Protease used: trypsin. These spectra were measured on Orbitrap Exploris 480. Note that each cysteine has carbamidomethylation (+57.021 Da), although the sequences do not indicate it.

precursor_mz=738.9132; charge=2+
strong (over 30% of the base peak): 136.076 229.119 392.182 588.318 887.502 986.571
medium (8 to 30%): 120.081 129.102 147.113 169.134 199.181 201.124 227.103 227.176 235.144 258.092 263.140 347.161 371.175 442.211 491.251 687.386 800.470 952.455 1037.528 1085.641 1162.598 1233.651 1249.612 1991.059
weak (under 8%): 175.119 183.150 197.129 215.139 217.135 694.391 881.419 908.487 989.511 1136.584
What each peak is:
- y5, 588.318
- imm(Y), 136.076
- y8, 887.502
- b3, 392.182
- b2, 229.119
- a2, 201.124
- y6, 687.386
- b4, 491.251
- y10, 1085.641
- int PCI, 371.175
- y1-H2O, 129.102
- int YV, 263.140
- y7, 800.470
- int PCIA, 442.211
- y1, 147.113
- int PC, 258.092
- int YV-CO, 235.144
- int VP-CO, 169.134
- int VP, 197.129
Top hit: DLYVVSIVPCIAK (prob. 99%)
Modified residues: only the fixed ones | Chemical formula: C68H113N15O19S | Calculated monoisotopic mass: 1475.8058 Da | Share of listed intensity explained: 65% | Measured neutral mass: 1475.812 Da | Order taken from the database: D1-L2, P9-A12